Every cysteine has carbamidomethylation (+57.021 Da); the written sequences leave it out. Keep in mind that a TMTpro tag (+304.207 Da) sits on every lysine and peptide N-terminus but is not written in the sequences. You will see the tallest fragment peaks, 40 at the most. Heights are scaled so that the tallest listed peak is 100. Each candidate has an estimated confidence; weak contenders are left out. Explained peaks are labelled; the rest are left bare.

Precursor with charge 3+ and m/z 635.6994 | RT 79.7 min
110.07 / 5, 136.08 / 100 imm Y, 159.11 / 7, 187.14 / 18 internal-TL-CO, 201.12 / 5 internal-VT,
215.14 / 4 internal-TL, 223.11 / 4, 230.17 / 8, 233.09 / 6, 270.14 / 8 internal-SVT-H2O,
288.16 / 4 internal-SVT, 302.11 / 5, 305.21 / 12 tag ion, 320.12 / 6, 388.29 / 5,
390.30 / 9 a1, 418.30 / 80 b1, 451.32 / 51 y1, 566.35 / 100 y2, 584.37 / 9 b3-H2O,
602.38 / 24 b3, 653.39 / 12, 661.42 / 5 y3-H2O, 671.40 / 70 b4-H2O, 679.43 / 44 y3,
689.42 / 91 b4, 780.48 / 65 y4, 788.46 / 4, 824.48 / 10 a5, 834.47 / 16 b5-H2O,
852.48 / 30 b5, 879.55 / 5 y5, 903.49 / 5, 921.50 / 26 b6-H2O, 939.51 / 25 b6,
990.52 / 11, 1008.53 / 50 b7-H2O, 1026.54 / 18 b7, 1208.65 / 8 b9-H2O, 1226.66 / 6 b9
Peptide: LPSSYSSVTLDK - 99%
Modified residues: only the fixed ones
Chemical formula: C73[13C]14H143N15[15N]4O27
Theoretical neutral mass: 1904.0752 Da
Error: +0.6 ppm
Explained intensity: 92%
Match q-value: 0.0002
Order not fixed by the main ion series: P2-S3

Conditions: Species of origin: Rattus norvegicus. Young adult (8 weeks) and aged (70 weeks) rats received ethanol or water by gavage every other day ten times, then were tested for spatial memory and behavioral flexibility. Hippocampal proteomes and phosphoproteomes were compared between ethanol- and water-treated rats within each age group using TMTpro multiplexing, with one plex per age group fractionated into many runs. Sample conditions: material: hippocampus; time: young adult (8 weeks old at start); tmt mix: ethanol gavage and water gavage rats; fraction: 9. Digest: trypsin. Source instrument: Q Exactive HF.